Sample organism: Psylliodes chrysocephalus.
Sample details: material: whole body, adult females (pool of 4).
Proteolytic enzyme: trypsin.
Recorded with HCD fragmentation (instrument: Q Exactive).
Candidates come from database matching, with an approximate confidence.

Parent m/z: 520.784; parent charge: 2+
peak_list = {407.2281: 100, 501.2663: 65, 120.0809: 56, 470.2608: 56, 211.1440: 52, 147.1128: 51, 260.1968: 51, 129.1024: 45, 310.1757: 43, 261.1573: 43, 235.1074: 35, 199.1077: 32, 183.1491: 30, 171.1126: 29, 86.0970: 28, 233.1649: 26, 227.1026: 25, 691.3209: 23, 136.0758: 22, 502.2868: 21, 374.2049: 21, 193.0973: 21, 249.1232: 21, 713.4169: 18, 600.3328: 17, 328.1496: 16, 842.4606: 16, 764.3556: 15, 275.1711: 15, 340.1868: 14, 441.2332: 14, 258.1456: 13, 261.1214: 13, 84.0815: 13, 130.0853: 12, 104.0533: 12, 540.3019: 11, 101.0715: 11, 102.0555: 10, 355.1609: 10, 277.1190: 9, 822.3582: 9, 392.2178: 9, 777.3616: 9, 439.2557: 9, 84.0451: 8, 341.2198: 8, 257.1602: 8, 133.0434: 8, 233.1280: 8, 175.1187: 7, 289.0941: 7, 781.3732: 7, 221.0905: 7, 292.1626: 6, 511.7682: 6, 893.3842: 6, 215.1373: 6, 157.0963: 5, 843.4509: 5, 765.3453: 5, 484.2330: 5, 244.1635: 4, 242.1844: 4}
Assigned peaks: 147.1128 (y1 +K) | 275.1711 (y2 +Q) | 501.2663 (y4 +PE) | 600.3328 (y5 +V) | 713.4169 (y6 +L) | 842.4606 (y7 +E) | 470.2608 (y8 2+ +P) | 199.1077 (b2 +TP) | 328.1496 (b3 +E) | 441.2332 (b4 +L) | 540.3019 (b5 +V) | 129.1024 (y1-H2O) | 130.0853 (y1-NH3) | 257.1602 (y2-H2O) | 258.1456 (y2-NH3) | 171.1126 (a2) | 340.1868 (internal-PEL) | 355.1609 (internal-PEQ) | 439.2557 (internal-PELV) | 84.0451 (Imm-E-H2O) | 84.0815 (Imm-K-NH3) | 86.0970 (Imm-L/I) | 101.0715 (Imm-Q) | 102.0555 (Imm-E)
Peptide: TPELVPEQK (prob. 0.99)
PTMs: none
Molecular formula: C46H77N11O16
Explained intensity: 40%
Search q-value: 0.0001
Species: Psylliodes chrysocephalus
Measured neutral mass: 1039.553 Da
Order not fixed by the main ion series: P6-E7